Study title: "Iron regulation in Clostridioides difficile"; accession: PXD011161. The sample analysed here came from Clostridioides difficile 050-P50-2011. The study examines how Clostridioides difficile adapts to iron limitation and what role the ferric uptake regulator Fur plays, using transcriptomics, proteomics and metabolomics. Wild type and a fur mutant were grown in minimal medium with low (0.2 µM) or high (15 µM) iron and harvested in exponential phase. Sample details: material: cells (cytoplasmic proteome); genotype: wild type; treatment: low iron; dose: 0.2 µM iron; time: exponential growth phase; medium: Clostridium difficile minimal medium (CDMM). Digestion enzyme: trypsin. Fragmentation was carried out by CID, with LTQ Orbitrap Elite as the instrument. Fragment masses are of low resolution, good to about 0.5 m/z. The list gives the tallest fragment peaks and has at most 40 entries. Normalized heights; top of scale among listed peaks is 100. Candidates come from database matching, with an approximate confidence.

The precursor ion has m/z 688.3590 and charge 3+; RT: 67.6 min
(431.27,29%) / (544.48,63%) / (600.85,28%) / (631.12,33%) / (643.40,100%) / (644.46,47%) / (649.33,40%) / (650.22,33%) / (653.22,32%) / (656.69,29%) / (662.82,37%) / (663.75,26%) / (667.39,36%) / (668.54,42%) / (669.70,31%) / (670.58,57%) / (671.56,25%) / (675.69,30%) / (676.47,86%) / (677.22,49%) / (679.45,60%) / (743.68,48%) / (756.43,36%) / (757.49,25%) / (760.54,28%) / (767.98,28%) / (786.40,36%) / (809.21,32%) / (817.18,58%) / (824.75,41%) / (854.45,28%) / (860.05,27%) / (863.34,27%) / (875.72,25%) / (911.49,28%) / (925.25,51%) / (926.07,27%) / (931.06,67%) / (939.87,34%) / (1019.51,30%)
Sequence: ALETYADVQNSDIVINLGK
Estimated confidence: 99%
Precursor error: -1.5 ppm | Backbone bonds with an ion: 10 of 18 | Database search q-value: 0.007 | Measured neutral mass: 2062.055 Da
Marked peaks:
y6 643.40
y5 544.48
b15^2 817.18
y14^2 743.68
y6+i 644.46
y15^2 824.75
b6 649.33
y7 756.43
y17^2 939.87
y4 431.27
b14^2 760.54
y8-NH3 854.45
y11^2 600.85
b8 863.34
y16^2 875.72